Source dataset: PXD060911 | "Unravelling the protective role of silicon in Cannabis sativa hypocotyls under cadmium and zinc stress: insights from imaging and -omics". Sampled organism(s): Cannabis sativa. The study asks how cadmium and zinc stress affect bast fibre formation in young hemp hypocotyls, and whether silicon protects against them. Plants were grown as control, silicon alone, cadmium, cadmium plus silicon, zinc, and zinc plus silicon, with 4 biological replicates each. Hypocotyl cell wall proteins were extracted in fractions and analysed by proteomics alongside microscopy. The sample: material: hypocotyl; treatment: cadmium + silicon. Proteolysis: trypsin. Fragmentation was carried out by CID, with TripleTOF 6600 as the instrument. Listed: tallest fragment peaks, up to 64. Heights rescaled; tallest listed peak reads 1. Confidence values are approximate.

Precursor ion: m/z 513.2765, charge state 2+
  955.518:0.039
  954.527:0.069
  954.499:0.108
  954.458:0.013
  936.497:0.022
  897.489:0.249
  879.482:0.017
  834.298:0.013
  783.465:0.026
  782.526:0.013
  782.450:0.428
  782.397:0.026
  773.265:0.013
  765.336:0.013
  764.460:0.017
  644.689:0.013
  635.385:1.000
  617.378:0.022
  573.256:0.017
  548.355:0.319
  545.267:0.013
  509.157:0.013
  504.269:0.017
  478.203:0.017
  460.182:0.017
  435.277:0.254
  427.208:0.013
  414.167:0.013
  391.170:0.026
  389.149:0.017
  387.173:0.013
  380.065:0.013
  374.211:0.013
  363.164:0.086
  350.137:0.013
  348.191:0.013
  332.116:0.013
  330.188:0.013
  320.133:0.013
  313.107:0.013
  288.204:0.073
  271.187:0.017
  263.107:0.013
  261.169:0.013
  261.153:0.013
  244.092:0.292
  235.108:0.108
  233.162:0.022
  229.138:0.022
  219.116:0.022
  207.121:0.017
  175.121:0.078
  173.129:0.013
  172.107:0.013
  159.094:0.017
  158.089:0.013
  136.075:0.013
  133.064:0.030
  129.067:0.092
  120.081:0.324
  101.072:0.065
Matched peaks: 175.12 = y1 +R, 288.20 = y2 +I, 435.28 = y3 +F, 548.36 = y4 +L, 635.39 = y5 +S, 782.45 = y6 +F, 897.49 = y7 +D, 954.50 = y8 +G, 129.07 = b2 +AG, 244.09 = b3 +D, 617.38 = y5-H2O, 764.46 = y6-H2O, 879.48 = y7-H2O, 936.50 = y8-H2O, 460.18 = b5-H2O, 573.26 = b6-H2O, 101.07 = a2, 504.27 = precursor-H2O++, 235.11 = internal-FS, 348.19 = internal-FSL, 350.14 = internal-DFS, 120.08 = immonium F
Assignment: AGDFSLFIR
Estimated confidence: 99%
Runners-up: -
Modified residues: none; Molecular formula: C48H72N12O13; Theoretical neutral mass: 1024.5342 Da; Precursor error: +4.2 ppm; Explained intensity: 82%; Bonds covered: 8 of 8; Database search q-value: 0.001; Protein match: FAS1 domain-containing protein (F8388_009658, A0A7J6E8B2); Position in protein: 85-93